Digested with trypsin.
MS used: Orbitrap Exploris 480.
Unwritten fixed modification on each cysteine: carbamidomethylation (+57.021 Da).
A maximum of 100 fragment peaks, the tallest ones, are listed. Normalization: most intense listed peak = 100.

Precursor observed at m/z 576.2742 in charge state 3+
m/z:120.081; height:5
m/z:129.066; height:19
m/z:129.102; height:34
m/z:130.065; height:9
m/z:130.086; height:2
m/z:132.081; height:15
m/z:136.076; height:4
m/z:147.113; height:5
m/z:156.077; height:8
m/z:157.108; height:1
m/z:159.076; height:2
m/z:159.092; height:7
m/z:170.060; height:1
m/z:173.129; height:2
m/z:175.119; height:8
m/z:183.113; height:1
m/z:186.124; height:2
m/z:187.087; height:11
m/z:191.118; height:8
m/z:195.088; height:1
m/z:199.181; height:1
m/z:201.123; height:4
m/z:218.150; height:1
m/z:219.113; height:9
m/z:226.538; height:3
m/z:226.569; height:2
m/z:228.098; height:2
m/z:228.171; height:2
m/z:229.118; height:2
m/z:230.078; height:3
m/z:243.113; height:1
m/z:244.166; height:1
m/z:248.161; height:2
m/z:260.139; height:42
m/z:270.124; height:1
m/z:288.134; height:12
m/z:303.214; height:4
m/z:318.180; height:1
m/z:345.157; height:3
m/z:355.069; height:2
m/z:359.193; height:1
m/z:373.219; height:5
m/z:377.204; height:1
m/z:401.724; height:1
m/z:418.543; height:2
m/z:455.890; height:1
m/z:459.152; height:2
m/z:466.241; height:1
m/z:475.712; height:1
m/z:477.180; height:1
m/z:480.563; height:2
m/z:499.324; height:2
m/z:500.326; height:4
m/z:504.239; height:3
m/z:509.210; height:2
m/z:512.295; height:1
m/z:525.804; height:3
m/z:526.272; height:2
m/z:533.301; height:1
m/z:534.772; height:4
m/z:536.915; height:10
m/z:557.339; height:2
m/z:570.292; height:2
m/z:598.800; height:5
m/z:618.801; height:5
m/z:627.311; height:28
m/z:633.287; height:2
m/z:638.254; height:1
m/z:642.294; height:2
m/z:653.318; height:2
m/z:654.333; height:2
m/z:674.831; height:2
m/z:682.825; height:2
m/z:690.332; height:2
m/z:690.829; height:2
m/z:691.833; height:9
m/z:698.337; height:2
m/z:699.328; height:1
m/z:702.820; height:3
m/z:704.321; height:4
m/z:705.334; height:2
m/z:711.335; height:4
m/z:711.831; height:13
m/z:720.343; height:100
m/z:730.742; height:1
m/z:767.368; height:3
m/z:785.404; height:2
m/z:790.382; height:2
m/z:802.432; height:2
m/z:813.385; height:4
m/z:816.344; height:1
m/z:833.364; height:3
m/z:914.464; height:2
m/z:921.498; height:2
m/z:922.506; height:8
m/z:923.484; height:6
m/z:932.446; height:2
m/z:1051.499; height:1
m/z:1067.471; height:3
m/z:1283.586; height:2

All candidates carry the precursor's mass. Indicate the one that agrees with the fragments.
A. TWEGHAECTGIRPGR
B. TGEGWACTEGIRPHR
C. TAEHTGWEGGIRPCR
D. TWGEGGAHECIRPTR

D; TWGEGGAHECIRPTR.

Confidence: 0.99
Peaks accounted for: 720.343 = y13²⁺ | 260.139 = a2 | 627.311 = y11²⁺ | 129.066 = internal-GA | 711.831 = y13-NH3²⁺ | 288.134 = b2 | 691.833 = y12²⁺ | 175.119 = y1 | 159.092 = imm W | 373.219 = y3 | 598.800 = y10²⁺ | 618.801 = y11-NH3²⁺ | 711.335 = y13-H2O²⁺ | 534.772 = y8²⁺ | 813.385 = y14²⁺ | 345.157 = b3 | 785.404 = y6-NH3 | 570.292 = y9²⁺ | 682.825 = y12-H2O²⁺ | 480.563 = y13³⁺ | 802.432 = y6 | 270.124 = b2-H2O | 1051.499 = y8-NH3 | 466.241 = y7²⁺ | 157.108 = y1-H2O | 512.295 = y4-NH3 | 401.724 = y6²⁺
Likely also present: AFVEAEGGKNE/2 at m/z 575.77, with 219.113 = b2 | 318.180 = b3 | 504.239 = y5 | 633.287 = y6 | 704.321 = b7 | 833.364 = y8